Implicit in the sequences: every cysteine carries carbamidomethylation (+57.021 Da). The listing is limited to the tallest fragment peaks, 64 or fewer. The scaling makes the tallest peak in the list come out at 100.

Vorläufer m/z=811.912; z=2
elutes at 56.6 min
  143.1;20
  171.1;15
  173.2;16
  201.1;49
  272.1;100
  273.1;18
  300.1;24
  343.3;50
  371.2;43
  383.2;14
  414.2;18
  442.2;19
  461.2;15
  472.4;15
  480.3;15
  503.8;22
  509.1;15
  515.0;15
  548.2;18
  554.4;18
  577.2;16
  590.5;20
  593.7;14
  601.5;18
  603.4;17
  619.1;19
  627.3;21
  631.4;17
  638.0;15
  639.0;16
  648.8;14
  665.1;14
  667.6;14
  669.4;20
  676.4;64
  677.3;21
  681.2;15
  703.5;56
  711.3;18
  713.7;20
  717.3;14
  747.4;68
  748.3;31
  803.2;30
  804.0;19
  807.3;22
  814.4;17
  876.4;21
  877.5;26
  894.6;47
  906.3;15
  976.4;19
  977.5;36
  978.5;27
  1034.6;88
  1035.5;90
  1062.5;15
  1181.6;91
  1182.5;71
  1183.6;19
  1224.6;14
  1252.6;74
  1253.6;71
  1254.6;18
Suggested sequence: AEAVAFGTEAPYLQR
Conf.: confident
Molecular formula: C73H111N19O23
Matched intensity: 52%
Precursor neutral mass: 1621.809 Da
Fragment ions: y5 at 676.4; y6 at 747.4; y8 at 977.5; y9 at 1034.6; y10 at 1181.6; y11 at 1252.6; b2 at 201.1; b3 at 272.1; b4 at 371.2; b5 at 442.2; a2 at 173.2; a4 at 343.3; a5 at 414.2; b9 or y7 at 876.4; precursor-H2O++ at 803.2; y5 isotope at 677.3; y6 isotope at 748.3; y8 isotope at 978.5; y10 isotope at 1182.5; y11 isotope at 1253.6

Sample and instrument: enzyme=trypsin. Instrument: Orbitrap Fusion, HCD. Fragment masses are of low resolution, good to about 0.5 m/z.